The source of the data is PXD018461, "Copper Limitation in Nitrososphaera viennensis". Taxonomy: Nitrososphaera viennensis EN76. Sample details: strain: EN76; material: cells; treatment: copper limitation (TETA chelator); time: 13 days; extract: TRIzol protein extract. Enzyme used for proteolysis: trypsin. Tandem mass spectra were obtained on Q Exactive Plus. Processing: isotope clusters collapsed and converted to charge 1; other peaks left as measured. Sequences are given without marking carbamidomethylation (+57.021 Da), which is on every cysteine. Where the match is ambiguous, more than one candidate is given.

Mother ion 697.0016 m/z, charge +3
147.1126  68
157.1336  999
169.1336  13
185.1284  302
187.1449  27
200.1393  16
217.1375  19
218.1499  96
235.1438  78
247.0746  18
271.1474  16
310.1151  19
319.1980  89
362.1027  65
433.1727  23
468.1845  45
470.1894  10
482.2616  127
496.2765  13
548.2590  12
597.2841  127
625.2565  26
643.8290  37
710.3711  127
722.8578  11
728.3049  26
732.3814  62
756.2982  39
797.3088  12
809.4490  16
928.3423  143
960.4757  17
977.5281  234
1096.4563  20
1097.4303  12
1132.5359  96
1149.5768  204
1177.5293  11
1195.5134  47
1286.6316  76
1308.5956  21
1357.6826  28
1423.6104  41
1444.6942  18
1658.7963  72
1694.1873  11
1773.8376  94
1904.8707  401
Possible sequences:
#1 AIMDDVSAHGDPAVIDYTAK [confident]
Chemical formula: C90H141N23O32S | Calculated mass: 2087.9834 Da | Precursor error: -0.2 ppm | Matched intensity: 80% | Protein's organism: Nitrososphaera viennensis | Neutral mass: 2087.983 Da
Assignments: 147.1126 is y1, 157.1336 is a2, 185.1284 is b2, 200.1393 is y2-H2O, 218.1499 is y2, 247.0746 is internal-MD, 310.1151 is internal-HGD, 319.1980 is y3, 362.1027 is internal-MDD, 482.2616 is y4, 496.2765 is internal-PAVID, 597.2841 is y5, 643.8290 is y12²⁺, 710.3711 is y6, 722.8578 is y14²⁺, 809.4490 is y7, 977.5281 is y9, 1149.5768 is y11, 1286.6316 is y12, 1357.6826 is y13, 1444.6942 is y14, 1658.7963 is y16, 1773.8376 is y17, 1904.8707 is y18